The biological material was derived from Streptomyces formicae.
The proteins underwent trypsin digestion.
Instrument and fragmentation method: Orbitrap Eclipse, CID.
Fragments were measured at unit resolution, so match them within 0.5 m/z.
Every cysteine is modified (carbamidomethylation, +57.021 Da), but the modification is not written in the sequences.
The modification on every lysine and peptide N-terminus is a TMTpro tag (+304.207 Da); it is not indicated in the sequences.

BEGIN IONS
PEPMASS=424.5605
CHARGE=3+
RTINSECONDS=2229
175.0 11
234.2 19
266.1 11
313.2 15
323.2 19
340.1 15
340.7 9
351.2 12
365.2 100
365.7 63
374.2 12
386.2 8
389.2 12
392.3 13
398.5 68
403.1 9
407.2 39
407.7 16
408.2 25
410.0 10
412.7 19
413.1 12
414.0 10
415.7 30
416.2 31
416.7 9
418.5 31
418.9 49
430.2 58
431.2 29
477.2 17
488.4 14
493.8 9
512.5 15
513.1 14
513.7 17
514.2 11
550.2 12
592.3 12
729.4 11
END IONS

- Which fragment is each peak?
  - 175.0: y1
- 266.1: y7(3+)
- 340.7: y6(2+)
- 365.2: b4(2+)
- 398.5: y7(2+)
- 418.9: precursor-H2O(3+)
- 430.2: y4
- 477.2: b2
- 592.3: b3
- 729.4: b4

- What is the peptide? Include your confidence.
  GDDHLPTGR - confident, 98%

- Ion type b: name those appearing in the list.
  b2, b3 and b4.

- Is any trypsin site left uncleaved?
  Missed cleavages: none.